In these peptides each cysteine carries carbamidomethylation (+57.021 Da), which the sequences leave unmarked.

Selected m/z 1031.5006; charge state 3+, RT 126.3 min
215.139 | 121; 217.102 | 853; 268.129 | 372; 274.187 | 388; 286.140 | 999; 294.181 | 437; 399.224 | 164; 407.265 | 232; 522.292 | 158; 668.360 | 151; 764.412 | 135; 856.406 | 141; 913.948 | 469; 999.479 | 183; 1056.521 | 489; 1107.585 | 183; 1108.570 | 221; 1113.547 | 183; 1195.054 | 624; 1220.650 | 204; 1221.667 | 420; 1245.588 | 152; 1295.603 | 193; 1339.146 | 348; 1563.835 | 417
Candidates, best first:
1. TTTLSTVYDLGDSDNNRLQYALEDLFK, probability 90%
Modifications: none
Chemical formula: C135H210N34O49
Theoretical neutral mass: 3091.4986 Da
Error: -6.0 ppm
Matched intensity: 42%
Cleavages seen: 7 of 26
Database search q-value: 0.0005
Source protein: Glutamate synthase large subunit (gltB, A0AAX1K0V6)
Protein positions: 568-594
Precursor neutral mass: 3091.480 Da
Stretches of unproven order: T1-V7, D9-L10, G11-A21, L22-E23, F26-K27
Annotated peaks: 215.139 (int TL), 286.140 (b3-18), 294.181 (y2), 399.224 (b4-18), 407.265 (y3), 522.292 (y4), 764.412 (y6), 999.479 (y17^2), 1108.570 (y9-18), 1113.547 (y19^2), 1195.054 (y20^2)

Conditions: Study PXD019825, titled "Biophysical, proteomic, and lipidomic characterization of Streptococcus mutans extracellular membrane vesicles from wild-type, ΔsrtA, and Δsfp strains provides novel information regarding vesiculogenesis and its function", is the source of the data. Sample: Streptococcus mutans serotype C. Sample conditions: material: cytoplasmic membrane; medium: Terleckyj defined medium; genotype: srtA deletion. The proteins had been digested by trypsin. Note that the instrument was Q Exactive HF.